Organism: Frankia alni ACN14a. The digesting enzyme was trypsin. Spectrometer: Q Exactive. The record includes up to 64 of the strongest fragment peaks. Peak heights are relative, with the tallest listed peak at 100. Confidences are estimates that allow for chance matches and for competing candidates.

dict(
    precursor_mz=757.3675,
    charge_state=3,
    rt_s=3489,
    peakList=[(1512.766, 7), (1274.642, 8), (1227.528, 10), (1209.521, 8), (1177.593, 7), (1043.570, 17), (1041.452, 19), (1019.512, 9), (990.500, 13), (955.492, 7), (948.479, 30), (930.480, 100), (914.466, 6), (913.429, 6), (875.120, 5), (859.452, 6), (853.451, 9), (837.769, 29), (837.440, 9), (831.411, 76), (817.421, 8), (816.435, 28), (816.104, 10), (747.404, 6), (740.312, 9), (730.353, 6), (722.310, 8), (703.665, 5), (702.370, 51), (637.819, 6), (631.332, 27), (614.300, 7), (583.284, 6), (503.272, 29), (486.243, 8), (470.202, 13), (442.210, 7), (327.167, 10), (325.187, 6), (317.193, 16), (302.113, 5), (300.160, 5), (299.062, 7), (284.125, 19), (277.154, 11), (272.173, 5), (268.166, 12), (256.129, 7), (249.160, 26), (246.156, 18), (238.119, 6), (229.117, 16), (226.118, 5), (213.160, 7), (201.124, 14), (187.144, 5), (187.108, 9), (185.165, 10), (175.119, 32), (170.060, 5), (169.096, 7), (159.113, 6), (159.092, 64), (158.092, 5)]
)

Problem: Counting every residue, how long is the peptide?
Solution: The peptide is 20 residues long.

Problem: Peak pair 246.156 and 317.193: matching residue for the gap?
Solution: The separation is 71.037, consistent with alanine (A) at residue mass 71.037.

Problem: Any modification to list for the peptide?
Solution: No, none to report.

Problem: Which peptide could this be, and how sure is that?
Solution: {"YLGSSSYPADWIVEAQWAAR": "very high, 99%"}

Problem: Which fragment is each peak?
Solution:
y1-NH3	158.092
Imm-W	159.092
int(PA)	169.096
y1	175.119
int(IV-CO)	185.165
int(VE-CO)	201.124
int(IV)	213.160
int(VE)	229.117
y2	246.156
a2	249.160
b2	277.154
int(PAD)	284.125
int(DW)	302.113
y3	317.193
int(PADW)	470.202
y4-NH3	486.243
y4	503.272
int(PADWI)	583.284
y5-NH3	614.300
y5	631.332
y6	702.370
y7	831.411
y8	930.480
b10	1041.452
y9	1043.570
b11-H2O	1209.521
b11	1227.528
y13	1512.766

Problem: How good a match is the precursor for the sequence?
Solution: With a calculated m/z of 757.3674, the error comes to +0.1 ppm.

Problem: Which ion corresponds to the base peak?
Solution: You are looking at y8 at m/z 930.480, which corresponds to the last 8 residues (VEAQWAAR), charge 1+.